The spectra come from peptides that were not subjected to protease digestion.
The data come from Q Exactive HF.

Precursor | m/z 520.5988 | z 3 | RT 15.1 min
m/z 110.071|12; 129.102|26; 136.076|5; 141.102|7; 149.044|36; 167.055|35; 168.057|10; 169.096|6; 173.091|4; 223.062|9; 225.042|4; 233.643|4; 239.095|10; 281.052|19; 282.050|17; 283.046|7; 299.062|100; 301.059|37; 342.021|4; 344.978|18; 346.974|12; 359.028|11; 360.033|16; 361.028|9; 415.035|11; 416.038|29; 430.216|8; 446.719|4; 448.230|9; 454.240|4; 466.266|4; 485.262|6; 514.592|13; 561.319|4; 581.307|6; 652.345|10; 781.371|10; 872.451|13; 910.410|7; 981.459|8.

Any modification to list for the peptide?
The answer is no.

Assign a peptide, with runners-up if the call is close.
EAKHIAEEADRKY, almost certain, 99%

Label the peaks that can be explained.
[(233.643, "y(3)^2"), (581.307, "y(4)"), (652.345, "y(5)"), (781.371, "y(6)"), (910.410, "y(7)"), (981.459, "y(8)"), (446.719, "y(7)-H2O^2"), (448.230, "b(4)-H2O"), (561.319, "b(5)-H2O"), (173.091, "a(2)"), (514.592, "p-H2O^3"), (110.071, "immonium H"), (136.076, "immonium Y")]